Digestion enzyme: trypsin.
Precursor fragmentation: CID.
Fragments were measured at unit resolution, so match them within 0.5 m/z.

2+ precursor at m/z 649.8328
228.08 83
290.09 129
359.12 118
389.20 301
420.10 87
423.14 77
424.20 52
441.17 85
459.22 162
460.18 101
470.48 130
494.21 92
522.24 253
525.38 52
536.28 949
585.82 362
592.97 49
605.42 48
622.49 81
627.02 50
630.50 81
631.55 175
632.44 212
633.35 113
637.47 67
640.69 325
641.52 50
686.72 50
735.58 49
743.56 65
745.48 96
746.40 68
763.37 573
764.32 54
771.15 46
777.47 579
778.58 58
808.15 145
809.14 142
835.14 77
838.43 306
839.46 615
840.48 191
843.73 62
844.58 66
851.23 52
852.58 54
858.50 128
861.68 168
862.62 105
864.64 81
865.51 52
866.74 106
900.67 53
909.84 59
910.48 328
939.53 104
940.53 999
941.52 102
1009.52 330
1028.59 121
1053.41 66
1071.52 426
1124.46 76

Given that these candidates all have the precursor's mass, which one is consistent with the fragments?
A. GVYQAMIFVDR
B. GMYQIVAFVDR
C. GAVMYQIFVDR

Choose C, GAVMYQIFVDR. b and y ions with a match: 8 for A, 8 for B and 15 for C.

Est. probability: 99%
Fragment assignments: 228.08 [b3], 290.09 [y2], 359.12 [b4], 389.20 [y3], 494.21 [a5], 522.24 [b5], 536.28 [y4], 585.82 [y9^2], 632.44 [y5-17 or b6-18], 640.69 [p-18^2], 763.37 [b7], 764.32 [b7 M+1], 777.47 [y6], 778.58 [y6 M+1], 910.48 [b8], 940.53 [y7], 941.52 [y7 M+1], 1009.52 [b9], 1071.52 [y8], 1124.46 [b10]